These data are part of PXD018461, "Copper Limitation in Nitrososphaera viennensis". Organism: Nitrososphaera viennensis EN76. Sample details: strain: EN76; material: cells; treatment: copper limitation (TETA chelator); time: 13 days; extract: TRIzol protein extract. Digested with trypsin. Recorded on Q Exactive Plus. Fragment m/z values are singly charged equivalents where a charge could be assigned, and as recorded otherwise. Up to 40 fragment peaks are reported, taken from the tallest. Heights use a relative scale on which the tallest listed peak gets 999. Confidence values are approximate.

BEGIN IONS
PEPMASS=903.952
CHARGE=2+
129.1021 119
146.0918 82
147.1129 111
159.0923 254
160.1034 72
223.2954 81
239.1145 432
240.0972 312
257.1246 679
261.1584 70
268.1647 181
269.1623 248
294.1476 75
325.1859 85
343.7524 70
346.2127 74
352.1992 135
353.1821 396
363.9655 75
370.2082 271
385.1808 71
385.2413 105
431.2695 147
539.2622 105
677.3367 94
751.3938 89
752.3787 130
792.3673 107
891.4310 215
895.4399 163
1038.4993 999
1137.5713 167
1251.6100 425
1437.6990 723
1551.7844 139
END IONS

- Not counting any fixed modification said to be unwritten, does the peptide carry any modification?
  No, there is none to report.

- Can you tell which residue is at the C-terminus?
  K, lysine.

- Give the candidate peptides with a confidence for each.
  1. QQIWNVFVDMDRQK 99%

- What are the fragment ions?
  {"129.1021": "y1-H2O", "147.1129": "y1", "159.0923": "W immonium", "239.1145": "b2-H2O", "240.0972": "b2-NH3", "257.1246": "b2", "346.2127": "VFV internal", "352.1992": "b3-H2O", "353.1821": "b3-NH3", "370.2082": "b3", "431.2695": "y3", "539.2622": "b4-NH3", "677.3367": "y5", "751.3938": "b6-H2O", "752.3787": "b6-NH3", "792.3673": "y6", "891.4310": "y7", "895.4399": "prec-NH3^2", "1038.4993": "y8", "1137.5713": "y9", "1251.6100": "y10", "1437.6990": "y11"}

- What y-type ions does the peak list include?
  y1, y3, y5, y6, y7, y8, y9, y10 and y11.